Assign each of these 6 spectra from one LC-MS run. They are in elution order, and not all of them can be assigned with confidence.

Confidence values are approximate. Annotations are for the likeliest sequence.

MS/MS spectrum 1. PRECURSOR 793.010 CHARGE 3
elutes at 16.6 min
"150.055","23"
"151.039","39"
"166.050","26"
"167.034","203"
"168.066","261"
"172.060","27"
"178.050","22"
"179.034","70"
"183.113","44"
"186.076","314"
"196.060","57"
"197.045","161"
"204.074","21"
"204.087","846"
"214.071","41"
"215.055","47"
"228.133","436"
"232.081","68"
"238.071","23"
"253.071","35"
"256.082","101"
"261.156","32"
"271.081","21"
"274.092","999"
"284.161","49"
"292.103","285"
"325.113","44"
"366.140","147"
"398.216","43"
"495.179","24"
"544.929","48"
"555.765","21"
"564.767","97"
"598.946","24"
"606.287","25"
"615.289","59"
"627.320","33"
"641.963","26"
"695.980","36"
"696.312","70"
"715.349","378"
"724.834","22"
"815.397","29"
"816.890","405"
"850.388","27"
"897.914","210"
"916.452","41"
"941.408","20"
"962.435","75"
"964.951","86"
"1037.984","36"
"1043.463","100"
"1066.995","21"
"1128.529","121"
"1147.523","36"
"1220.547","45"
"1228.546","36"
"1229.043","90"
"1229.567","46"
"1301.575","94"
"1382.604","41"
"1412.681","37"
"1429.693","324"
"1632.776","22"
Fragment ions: ox HexNAc-2H2O 168.066, b2-H2O 183.113, ox HexNAc-H2O 186.076, ox HexNAc 204.087, y2 261.156, ox NeuAc-H2O 274.092, b3-H2O 284.161, ox NeuAc 292.103, ox HexHexNAc 366.140, y3 398.216, Y1 3+ 544.929, y10-H2O 2+ 555.765, y10 2+ 564.767, y11-H2O 2+ 606.287, b6 615.289, y5 627.320, Y0 2+ 715.349, y7 815.397, Y1 2+ 816.890, y8 916.452, y10 1128.529, y11 1229.567, Y0 1429.693, Y1 1632.776
Proposed sequence: VTTPDTSTTQHNK plus O-linked sugar of composition HexNAc1Hex1NeuAc2 (+947.323 Da), site not determined, 0.90
Measured neutral mass: 2376.008 Da

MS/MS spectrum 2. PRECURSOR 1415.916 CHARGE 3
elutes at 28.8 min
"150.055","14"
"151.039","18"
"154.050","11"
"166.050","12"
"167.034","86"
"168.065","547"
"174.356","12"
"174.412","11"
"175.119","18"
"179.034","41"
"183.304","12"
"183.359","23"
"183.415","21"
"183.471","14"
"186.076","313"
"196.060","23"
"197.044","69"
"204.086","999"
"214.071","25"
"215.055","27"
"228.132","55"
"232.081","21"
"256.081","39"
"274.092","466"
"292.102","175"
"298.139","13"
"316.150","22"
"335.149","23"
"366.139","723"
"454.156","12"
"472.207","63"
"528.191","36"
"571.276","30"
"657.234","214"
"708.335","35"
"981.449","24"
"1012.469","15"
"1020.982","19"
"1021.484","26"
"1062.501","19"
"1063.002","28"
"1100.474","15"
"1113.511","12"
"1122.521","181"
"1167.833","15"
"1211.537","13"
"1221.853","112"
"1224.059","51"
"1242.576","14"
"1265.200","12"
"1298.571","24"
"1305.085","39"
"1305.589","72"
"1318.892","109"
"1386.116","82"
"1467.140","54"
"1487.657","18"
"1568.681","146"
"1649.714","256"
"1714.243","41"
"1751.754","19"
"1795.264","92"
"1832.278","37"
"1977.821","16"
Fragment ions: ox HexNAc-2H2O 168.065, y1 175.119, ox HexNAc-H2O 186.076, ox HexNAc 204.086, int IN 228.132, ox NeuAc-H2O 274.092, ox NeuAc 292.102, b3-H2O 298.139, b3 316.150, y2 335.149, ox HexHexNAc 366.139, y3 472.207, ox Hex2HexNAc 528.191, y4 571.276, ox HexHexNAcNeuAc 657.234, y5 708.335, y7 981.449, Y0 2+ 1020.982, Y0 2+ 13C 1021.484, Y1 2+ 1122.521, y9 1211.537, Y2 2+ 1224.059, y10 1298.571, Y3 2+ 1305.085, Y3 2+ 13C 1305.589, Y4 2+ 1386.116, Y5 2+ 1467.140
Proposed sequence: LSDLSIN[+2204.7724]STEC[+57.0215]LHVHC[+57.0215]R, 0.90
PTMs: an N-glycan of composition HexNAc4Hex5NeuAc2 on N7, carbamidomethylation on C11 and carbamidomethylation on C16
Measured neutral mass: 4244.726 Da

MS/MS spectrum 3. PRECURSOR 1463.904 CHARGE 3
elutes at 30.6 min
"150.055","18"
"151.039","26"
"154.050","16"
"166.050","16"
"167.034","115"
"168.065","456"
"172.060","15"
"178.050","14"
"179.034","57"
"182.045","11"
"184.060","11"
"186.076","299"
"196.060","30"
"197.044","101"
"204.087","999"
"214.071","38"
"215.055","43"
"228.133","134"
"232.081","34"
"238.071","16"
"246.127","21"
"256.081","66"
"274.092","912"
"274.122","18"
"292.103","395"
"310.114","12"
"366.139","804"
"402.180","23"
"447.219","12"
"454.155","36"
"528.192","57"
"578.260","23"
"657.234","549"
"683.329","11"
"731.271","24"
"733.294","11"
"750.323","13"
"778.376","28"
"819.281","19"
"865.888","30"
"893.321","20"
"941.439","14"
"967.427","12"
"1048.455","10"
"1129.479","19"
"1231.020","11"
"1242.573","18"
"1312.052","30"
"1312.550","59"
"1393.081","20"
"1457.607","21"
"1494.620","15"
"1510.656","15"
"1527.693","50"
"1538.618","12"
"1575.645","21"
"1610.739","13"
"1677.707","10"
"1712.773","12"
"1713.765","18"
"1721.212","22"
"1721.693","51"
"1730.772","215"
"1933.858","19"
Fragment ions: ox HexNAc-2H2O 168.065, ox HexNAc-H2O 186.076, ox HexNAc 204.087, a2 246.127, ox NeuAc-H2O 274.092, b2 274.122, ox NeuAc 292.103, ox HexHexNAc 366.139, b3 402.180, y4 447.219, ox Hex2HexNAc 528.192, y5 578.260, ox HexHexNAcNeuAc 657.234, b6-NH3 733.294, b6 750.323, y7 778.376, Y1 2+ 865.888, y8 941.439, Y2 2+ 967.427, Y3 2+ 1048.455, Y4 2+ 1129.479, Y0 1527.693, Y1 1730.772, Y2 1933.858
Proposed sequence: C[+57.0215]IQAN[+2861.0001]YSLMENGK picked at isotope +1, 0.90
PTMs: carbamidomethylation on C1 and an N-glycan of composition HexNAc5Hex6NeuAc3 on N5
Measured neutral mass: 4388.690 Da (M+1 peak)

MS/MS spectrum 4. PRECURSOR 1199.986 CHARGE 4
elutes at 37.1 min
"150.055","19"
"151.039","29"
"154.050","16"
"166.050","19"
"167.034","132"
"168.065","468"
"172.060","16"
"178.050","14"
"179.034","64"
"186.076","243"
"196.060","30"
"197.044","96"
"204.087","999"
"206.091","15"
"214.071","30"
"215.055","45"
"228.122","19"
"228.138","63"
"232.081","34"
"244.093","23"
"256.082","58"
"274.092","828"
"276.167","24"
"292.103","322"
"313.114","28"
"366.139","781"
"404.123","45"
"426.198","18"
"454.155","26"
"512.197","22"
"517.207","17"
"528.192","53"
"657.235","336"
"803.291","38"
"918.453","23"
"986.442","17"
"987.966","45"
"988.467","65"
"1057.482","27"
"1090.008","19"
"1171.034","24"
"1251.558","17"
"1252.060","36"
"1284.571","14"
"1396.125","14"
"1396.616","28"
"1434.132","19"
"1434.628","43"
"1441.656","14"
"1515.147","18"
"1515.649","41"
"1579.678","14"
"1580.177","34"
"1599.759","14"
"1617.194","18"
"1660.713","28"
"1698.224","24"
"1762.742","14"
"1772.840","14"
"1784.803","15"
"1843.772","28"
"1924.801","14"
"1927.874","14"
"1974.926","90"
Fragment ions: ox HexNAc-2H2O 168.065, ox HexNAc-H2O 186.076, ox HexNAc 204.087, int QD 244.093, ox NeuAc-H2O 274.092, y2 276.167, ox NeuAc 292.103, ox HexHexNAc 366.139, int C[+57.0215]QD 404.123, ox HexHexNAcFuc 512.197, ox Hex2HexNAc 528.192, ox HexHexNAcNeuAc 657.235, b8 986.442, Y1 2+ 987.966, Y1 2+ 13C 988.467, b9 1057.482, Y4 2+ 1251.558, Y4 2+ 13C 1252.060, Y1 1974.926
Proposed sequence: VC[+57.0215]QDC[+57.0215]PLLAPLNDTR plus an N-glycan near 3024 Da; its composition is open, taking the precursor as the M+1 isotope peak, 0.90
Measured neutral mass: 4795.915 Da

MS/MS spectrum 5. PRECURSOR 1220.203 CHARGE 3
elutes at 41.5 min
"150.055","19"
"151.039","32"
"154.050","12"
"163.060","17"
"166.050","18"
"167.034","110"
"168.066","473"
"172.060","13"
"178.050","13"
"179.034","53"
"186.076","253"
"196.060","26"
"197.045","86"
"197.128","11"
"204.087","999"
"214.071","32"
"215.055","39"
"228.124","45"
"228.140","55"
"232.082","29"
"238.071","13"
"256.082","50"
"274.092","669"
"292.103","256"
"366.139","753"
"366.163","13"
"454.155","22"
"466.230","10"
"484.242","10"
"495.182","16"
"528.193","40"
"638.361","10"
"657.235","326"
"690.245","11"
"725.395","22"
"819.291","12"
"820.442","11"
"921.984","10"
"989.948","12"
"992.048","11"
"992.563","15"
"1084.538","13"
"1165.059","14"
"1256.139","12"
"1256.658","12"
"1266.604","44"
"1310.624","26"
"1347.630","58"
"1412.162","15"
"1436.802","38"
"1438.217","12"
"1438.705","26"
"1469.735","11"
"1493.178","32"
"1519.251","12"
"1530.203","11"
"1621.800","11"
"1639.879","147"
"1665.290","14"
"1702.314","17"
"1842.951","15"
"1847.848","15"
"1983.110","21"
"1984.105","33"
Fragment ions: -
Proposed sequence: unassigned
Measured neutral mass: 3657.587 Da

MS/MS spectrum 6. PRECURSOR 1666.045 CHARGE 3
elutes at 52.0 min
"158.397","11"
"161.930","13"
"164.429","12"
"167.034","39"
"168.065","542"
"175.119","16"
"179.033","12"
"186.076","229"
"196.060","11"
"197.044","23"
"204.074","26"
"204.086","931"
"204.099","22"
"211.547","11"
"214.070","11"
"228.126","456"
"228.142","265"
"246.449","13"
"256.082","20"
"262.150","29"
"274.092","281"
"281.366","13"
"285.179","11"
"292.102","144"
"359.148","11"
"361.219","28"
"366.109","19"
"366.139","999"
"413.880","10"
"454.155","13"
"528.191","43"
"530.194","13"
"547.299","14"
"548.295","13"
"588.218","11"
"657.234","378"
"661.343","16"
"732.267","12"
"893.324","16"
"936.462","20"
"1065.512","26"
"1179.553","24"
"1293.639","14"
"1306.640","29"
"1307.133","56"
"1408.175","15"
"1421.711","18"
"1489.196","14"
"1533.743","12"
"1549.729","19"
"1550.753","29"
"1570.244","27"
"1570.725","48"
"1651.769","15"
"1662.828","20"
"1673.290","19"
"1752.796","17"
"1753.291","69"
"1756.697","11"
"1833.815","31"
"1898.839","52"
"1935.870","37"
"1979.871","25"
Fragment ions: ox HexNAc-2H2O 168.065, y1 175.119, ox HexNAc-H2O 186.076, ox HexNAc 204.086, y2 262.150, ox NeuAc-H2O 274.092, ox NeuAc 292.102, y3 361.219, ox HexHexNAc 366.139, ox Hex2HexNAc 528.191, y4 547.299, ox HexHexNAcNeuAc 657.234, y5 661.343, y7 936.462, y8 1065.512, y9 1179.553, Y1 2+ 1306.640, Y1 2+ 13C 1307.133, Y2 2+ 1408.175, Y3 2+ 1489.196, y12 1549.729, y13 1662.828
Proposed sequence: MLNTSSLLEQLNEQFNWVSR, glycosylated (about 2587 Da of glycan, composition uncertain), 0.90
Measured neutral mass: 4995.113 Da

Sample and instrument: Sample conditions: material: serum. Protease for the digest: trypsin. Note that fragmentation was by HCD.